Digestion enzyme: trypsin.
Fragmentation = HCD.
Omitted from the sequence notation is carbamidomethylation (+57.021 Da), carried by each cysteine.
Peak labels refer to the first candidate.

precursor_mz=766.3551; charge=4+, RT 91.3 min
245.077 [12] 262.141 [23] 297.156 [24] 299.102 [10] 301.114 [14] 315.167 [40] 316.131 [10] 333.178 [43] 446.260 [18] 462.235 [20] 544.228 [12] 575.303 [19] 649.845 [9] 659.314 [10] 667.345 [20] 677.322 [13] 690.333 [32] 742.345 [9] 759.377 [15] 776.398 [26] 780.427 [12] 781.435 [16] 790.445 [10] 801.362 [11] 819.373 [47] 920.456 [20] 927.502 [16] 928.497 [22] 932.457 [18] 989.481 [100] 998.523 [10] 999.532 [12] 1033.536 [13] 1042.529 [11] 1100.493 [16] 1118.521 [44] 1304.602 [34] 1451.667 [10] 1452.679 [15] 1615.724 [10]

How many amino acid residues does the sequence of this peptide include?
Peptide length = 27 residues.

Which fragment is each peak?
mz,ion
262.141,y2 +DK
333.178,y3 +A
446.260,y4 +I
575.303,y5 +E
690.333,y6 +D
819.373,y7 +E
932.457,y8 +L
989.481,y9 +G
1118.521,y10 +E
1304.602,y11 +W
1451.667,y12 +F
315.167,b3 +NSI
462.235,b4 +F
677.322,b6 +TN
776.398,b7 +V
801.362,y7-H2O
297.156,b3-H2O
659.314,b6-H2O
759.377,b7-NH3
245.077,int ED
301.114,int NGE
316.131,int WE
1452.679,y12 isotope

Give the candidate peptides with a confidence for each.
{"NSIFTNVAETANGEYFWEGLEDEIADK": "secure, 99%"}

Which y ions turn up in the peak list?
y2, y3, y4, y5, y6, y7, y8, y9, y10, y11 and y12.

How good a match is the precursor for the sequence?
Using the theoretical m/z of 766.3530, one obtains an error of +2.7 ppm.